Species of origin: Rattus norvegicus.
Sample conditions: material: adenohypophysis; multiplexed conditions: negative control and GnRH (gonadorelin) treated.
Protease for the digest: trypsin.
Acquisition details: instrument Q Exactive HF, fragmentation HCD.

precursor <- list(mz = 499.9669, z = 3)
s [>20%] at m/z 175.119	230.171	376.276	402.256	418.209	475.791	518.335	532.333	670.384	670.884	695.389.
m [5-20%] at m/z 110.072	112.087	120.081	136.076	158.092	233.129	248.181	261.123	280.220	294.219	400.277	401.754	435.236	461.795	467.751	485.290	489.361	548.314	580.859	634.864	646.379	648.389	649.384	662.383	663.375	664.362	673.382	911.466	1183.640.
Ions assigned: y1 175.119 | y3 435.236 | y5 695.389 | y7 911.466 | b1^2 294.219 | b3^2 402.256 | b4^2 475.791 | b5^2 532.333 | b6^2 580.859 | y1-NH3 158.092 | y3-NH3 418.209 | int(PY-CO) 233.129 | int(PY) 261.123 | immonium R-NH3 112.087 | immonium F 120.081 | immonium Y 136.076 | cleaved tag 230.171
Leading candidate: [+229.1629]-K[+229.1629]TDFIPYR
Estimated probability: 99%
Modified residues: a TMT 6/10/11-plex tag on the N-terminus and a TMT 6/10/11-plex tag on K1
Calculated mass: 1496.8757 Da
Precursor mass error: +2.1 ppm
Stretches of unproven order: T2-D3